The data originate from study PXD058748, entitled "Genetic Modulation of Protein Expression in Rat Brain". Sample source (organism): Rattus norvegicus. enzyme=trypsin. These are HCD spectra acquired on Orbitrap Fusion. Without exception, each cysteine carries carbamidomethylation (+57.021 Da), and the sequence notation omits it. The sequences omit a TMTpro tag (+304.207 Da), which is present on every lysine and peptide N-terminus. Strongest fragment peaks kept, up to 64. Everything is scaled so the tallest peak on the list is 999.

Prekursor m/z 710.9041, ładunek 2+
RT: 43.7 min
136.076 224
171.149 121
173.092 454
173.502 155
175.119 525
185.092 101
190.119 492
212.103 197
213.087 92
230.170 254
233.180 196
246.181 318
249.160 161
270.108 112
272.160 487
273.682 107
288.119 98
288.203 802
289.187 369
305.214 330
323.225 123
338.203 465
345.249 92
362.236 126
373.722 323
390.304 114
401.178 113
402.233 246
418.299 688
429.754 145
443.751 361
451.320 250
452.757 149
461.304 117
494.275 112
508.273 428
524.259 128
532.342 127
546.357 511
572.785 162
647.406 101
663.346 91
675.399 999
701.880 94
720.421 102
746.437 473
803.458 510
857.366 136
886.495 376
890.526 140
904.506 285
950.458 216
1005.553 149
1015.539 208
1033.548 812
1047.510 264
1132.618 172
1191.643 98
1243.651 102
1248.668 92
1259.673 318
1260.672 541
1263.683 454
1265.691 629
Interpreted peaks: 175.119 [y_1], 305.214 [whole tag], 362.236 [b_1], 401.178 [y_3-17], 461.304 [b_2], 532.342 [b_3], 720.421 [b_5], 890.526 [b_7]
Suggested sequence: GVATSLGLNER
Confidence: 90%
Alternative assignments: none close
PTMs: only the fixed ones
Explained intensity: 9%
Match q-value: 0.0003
Protein: Rap guanine nucleotide exchange factor 3 (Rapgef3, Q9Z1C8)
Location: 622-632
Neutral mass: 1419.794 Da
Residues whose order the peaks leave open: T4-S5, L6-G7, L8-E10